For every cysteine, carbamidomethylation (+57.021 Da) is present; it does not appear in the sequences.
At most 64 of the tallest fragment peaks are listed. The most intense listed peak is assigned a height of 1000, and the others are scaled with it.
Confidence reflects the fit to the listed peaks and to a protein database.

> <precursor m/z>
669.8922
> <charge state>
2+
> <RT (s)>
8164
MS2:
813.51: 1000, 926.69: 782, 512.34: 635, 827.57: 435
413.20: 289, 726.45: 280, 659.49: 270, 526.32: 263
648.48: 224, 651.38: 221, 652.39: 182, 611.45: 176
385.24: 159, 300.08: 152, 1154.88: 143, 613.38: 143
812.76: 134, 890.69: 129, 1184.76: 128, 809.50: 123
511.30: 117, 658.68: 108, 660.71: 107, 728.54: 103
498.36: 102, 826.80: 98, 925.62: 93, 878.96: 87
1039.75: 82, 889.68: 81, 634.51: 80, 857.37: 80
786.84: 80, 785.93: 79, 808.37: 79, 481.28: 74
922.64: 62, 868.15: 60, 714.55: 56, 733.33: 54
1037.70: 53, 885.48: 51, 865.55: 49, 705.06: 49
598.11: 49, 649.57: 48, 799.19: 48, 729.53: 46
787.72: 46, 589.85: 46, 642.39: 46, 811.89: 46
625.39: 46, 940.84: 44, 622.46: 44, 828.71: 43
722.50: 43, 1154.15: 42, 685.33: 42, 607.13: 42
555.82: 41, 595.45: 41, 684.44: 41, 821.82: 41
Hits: {"ALDIISDVPLFK[Label:13C(6)15N(2)]": "99%"}
Monoisotopic mass: 1337.7686 Da
Mass error: +0.9 ppm
Explained intensity: 61%
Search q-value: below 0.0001
Protein match: Dynamin N-terminal domain-containing protein (NWMN_1351, A0A0H3KGG7)
Order taken from the database: P9-L10
What each peak is: b3 = 300.08, a4 = 385.24, b4 = 413.20, a5 = 498.36, y4 = 512.34, b5 = 526.32, b6-H2O = 595.45, y5 = 611.45, b6 = 613.38, y11^2 = 634.51, y6 = 726.45, b7 = 728.54, b7 isotope = 729.53, b8-H2O = 809.50, y7 = 813.51, b8 = 827.57, b8 isotope = 828.71, y8 = 926.69, b10 = 1037.70, y9 = 1039.75, y10 = 1154.88, b11 = 1184.76

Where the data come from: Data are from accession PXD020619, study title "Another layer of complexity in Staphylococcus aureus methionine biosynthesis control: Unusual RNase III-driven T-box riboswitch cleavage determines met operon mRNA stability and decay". Sample source (organism): Staphylococcus aureus subsp. aureus str. Newman. The proteins were cleaved with trypsin. MS2 fragmentation method: CID. Fragment masses are of low resolution, good to about 0.5 m/z.